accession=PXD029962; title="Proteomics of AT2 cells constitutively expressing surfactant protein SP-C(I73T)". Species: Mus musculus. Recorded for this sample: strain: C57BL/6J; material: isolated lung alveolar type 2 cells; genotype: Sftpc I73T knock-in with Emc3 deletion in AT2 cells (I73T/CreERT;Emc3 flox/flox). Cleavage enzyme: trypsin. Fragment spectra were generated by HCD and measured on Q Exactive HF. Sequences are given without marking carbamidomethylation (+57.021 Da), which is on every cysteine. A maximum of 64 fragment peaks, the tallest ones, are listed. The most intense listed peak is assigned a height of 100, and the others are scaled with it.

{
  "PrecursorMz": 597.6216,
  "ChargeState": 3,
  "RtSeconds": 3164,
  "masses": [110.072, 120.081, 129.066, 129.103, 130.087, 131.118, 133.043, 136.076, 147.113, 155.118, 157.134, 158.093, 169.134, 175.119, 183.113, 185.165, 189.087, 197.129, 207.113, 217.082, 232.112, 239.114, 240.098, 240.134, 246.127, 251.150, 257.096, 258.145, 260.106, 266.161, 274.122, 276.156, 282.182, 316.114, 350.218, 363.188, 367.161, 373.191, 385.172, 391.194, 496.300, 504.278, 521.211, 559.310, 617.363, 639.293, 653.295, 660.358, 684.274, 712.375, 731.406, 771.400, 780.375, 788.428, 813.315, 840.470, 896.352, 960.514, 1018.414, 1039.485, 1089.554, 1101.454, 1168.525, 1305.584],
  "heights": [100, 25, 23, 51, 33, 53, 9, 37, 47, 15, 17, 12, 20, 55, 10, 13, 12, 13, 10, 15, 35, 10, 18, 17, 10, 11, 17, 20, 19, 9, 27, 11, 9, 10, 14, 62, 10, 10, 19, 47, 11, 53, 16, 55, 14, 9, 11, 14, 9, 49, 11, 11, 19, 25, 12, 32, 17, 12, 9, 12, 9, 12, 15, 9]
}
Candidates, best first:
#1 EQGSHYETAGNLLSER 0.90
PTMs: none
Intensity explained: 32%
Cleavages seen: 8 of 15
Protein: Microtubule-actin cross-linking factor 1, isoforms 1/2/3/4 (Macf1, Q9QXZ0)
Location: 2925-2940
Labelled peaks: {"imm(H)": 110.07, "imm(Y)": 136.08, "y1-NH3": 158.09, "y1": 175.12, "b2-H2O": 240.10, "y3": 391.19, "y4": 504.28, "b5-H2O": 521.21, "y5": 617.36, "b6-H2O": 684.27, "y6": 731.41, "y7-NH3": 771.40, "y7": 788.43, "b7-H2O": 813.32, "y9": 960.51, "y10": 1089.55}